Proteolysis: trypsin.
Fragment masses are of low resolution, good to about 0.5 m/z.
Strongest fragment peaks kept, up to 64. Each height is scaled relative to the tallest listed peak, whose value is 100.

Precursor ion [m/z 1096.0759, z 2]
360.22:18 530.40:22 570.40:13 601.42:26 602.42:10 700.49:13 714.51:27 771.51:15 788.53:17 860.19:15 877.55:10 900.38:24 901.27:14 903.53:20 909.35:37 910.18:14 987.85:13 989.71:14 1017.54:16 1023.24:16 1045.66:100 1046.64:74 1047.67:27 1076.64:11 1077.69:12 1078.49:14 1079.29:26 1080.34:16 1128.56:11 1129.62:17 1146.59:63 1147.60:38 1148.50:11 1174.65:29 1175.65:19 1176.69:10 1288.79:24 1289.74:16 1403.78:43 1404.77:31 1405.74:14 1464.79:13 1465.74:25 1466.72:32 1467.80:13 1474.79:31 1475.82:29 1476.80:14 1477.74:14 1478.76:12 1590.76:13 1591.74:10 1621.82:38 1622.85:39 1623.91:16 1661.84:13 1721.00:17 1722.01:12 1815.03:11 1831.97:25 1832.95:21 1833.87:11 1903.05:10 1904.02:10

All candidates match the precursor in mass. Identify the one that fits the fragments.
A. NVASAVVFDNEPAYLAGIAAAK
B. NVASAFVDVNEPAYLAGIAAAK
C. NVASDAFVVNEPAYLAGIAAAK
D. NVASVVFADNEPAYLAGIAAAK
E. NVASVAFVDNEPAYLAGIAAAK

Selected: D, NVASVVFADNEPAYLAGIAAAK.

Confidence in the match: almost certain
Matched peaks:
1045.66: y11
1046.64: y11 isotope
1146.59: b11
1403.78: y14
1622.85: y16 isotope
1147.60: b11 isotope
1621.82: y16
1404.77: y14 isotope
1474.79: y15
1174.65: y12
1475.82: y15 isotope
714.51: y8
601.42: y7
1831.97: b18
1288.79: y13
530.40: y6
1832.95: b18 isotope
903.53: b9
1175.65: y12 isotope
360.22: y4
1721.00: y17
788.53: b8
1129.62: b11-NH3
1017.54: b10
1289.74: y13 isotope
771.51: b8-NH3
989.71: y20++
1590.76: b15
1661.84: b16
700.49: b7-NH3
570.40: b6
1722.01: y17 isotope
1128.56: b11-H2O
1815.03: b18-NH3
1904.02: b19 isotope
1591.74: b15 isotope
602.42: y7 isotope
1903.05: b19
877.55: y9